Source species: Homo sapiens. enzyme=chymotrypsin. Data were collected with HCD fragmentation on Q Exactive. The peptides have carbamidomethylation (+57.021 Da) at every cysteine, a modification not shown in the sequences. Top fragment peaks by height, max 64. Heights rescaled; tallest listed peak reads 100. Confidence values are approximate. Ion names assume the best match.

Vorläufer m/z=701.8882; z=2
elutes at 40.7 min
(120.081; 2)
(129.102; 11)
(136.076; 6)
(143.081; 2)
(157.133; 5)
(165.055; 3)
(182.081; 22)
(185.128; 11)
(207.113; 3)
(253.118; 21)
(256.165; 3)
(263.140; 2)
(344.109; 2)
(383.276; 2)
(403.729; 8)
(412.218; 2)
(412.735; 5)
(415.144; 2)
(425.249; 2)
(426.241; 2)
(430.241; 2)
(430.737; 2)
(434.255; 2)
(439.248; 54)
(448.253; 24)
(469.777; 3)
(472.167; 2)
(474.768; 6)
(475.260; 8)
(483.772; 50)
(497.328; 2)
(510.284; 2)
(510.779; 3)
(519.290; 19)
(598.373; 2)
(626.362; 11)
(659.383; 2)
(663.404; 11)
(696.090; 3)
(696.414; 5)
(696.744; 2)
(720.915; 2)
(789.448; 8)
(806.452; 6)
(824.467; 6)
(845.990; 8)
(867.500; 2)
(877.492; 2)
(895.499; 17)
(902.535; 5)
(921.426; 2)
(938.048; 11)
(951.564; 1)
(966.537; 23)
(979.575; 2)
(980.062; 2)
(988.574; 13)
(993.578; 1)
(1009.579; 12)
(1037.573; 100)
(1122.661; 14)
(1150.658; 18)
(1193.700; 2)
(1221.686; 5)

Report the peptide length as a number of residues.
Its length is 13 residues.

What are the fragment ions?
182.081 y1 +Y, 253.118 y2 +A, 383.276 b3 +RII, 626.362 b5 +NE, 824.467 b7 +PT, 412.735 b7^2, 895.499 b8 +A, 448.253 b8^2, 966.537 b9 +A, 483.772 b9^2, 1037.573 b10 +A, 519.290 b10^2, 1150.658 b11 +I, 1221.686 b12 +A, 806.452 b7-H2O, 403.729 b7-H2O^2, 877.492 b8-H2O, 439.248 b8-H2O^2, 474.768 b9-H2O^2, 475.260 b9-NH3^2, 510.284 b10-H2O^2, 510.779 b10-NH3^2, 867.500 a8, 1009.579 a10, 1122.661 a11, 1193.700 a12, 143.081 int AA, 157.133 int AI-CO, 185.128 int AI, 256.165 int AAI, 412.218 int PTAAA, 136.076 immonium Y

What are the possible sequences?
RIINEPTAAAIAY (high, 99%)